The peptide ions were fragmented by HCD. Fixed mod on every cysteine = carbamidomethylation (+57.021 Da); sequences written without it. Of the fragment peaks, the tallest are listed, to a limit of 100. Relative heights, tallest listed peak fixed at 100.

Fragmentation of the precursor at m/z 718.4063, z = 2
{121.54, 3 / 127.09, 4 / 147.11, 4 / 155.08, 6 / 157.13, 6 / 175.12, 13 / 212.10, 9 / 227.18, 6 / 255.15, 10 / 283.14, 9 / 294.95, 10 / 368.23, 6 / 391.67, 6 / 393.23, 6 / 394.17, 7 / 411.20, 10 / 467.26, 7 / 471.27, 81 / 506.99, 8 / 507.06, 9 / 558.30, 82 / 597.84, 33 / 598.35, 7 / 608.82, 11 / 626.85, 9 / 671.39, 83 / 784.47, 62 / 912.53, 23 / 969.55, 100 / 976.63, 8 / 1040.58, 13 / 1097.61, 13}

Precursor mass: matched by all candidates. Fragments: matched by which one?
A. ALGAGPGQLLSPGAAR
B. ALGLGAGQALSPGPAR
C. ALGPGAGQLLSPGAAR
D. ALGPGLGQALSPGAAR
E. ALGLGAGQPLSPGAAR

C; ALGPGAGQLLSPGAAR.

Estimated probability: 0.99
Peaks accounted for:
969.55 → y10+
671.39 → y7+
558.30 → y6+
471.27 → y5+
784.47 → y8+
597.84 → y13++
912.53 → y9+
1097.61 → y12+
175.12 → y1+
1040.58 → y11+
411.20 → internal-PGAGQ
212.10 → internal-GPG
283.14 → internal-GPGA
467.26 → b6+
155.08 → internal-GP
157.13 → a2+
227.18 → internal-LL
127.09 → internal-GP-CO